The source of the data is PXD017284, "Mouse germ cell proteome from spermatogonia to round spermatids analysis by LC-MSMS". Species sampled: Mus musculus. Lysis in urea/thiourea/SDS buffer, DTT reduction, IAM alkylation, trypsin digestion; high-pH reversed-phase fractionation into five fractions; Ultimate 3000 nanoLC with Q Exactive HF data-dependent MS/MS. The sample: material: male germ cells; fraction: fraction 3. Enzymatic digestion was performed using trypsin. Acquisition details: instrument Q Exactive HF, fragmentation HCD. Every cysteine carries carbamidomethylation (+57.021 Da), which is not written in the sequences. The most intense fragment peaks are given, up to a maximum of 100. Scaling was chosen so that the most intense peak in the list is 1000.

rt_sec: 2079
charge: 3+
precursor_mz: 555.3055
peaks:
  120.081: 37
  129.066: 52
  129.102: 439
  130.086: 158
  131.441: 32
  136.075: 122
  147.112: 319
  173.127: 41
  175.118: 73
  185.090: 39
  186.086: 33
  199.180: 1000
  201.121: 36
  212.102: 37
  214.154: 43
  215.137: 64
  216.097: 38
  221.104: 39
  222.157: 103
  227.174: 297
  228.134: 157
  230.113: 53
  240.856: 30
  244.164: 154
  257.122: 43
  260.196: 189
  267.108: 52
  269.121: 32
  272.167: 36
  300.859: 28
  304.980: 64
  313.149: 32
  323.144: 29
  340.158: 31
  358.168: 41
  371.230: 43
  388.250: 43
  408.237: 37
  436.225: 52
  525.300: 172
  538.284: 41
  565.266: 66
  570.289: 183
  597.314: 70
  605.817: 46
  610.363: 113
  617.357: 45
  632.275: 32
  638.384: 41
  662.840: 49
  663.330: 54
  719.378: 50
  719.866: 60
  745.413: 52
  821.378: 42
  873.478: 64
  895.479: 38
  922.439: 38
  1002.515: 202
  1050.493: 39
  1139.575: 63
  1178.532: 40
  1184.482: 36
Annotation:
147.112 y1 +K
260.196 y2 +L
388.250 y3 +Q
617.357 y5 +TQ
745.413 y6 +Q
873.478 y7 +Q
1002.515 y8 +E
1139.575 y9 +H
570.289 y9(2+)
605.817 y10(2+) +A
662.840 y11(2+) +N
719.378 y12(2+) +I
227.174 b2 +LL
129.102 y1-H2O
130.086 y1-NH3
371.230 y3-NH3
199.180 a2
186.086 internal NA
212.102 internal QT-H2O
228.134 internal IN
230.113 internal QT
257.122 internal QQ
267.108 internal HE
323.144 internal NAH
340.158 internal QQT-H2O
358.168 internal QQT
436.225 internal INAH
Ranking:
1. LLINAHEQQTQQLK - 0.99
Mods: none
Elemental formula: C72H122N22O23
Monoisotopic mass: 1662.9053 Da
Error: -6.4 ppm
Share of listed intensity explained: 65%
Cleavages seen: 11 of 13
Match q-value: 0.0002
Organism: Mus musculus
Observed mass: 1662.895 Da